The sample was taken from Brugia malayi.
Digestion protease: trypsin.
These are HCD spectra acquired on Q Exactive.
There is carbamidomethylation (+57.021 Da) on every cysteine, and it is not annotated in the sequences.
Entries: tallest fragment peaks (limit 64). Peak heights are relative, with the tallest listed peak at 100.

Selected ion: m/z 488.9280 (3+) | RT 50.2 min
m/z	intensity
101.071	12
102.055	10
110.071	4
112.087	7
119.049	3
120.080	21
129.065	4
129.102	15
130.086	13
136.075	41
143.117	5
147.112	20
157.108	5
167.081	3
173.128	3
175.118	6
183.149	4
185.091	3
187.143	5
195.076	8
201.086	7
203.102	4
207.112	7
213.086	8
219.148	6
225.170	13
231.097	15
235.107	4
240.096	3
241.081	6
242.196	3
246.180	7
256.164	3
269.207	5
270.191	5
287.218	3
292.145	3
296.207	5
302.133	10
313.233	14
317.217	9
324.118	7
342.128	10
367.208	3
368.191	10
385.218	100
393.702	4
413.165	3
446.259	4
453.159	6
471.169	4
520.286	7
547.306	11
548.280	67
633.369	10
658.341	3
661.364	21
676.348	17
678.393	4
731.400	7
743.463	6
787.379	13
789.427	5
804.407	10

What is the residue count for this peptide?
12 residues in total.

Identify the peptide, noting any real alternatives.
RLDYLQETEAVK
Confidence: 99%

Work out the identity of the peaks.
101.071 [imm. Q], 102.055 [imm. E], 112.087 [imm. R-NH3], 129.102 [y_1-H2O], 130.086 [y_1-NH3], 136.075 [imm. Y], 147.112 [y_1], 201.086 [internal EA], 203.102 [internal ET-CO], 213.086 [internal ET-H2O], 231.097 [internal ET], 242.196 [a_2], 246.180 [y_2], 270.191 [b_2], 302.133 [internal TEA], 317.217 [y_3], 367.208 [b_3-H2O], 368.191 [b_3-NH3], 385.218 [b_3], 393.702 [y_7-H2O++], 446.259 [y_4], 520.286 [a_4], 547.306 [y_5], 548.280 [b_4], 633.369 [a_5], 658.341 [y_6-H2O], 661.364 [b_5], 676.348 [y_6], 787.379 [y_7-NH3], 789.427 [b_6], 804.407 [y_7]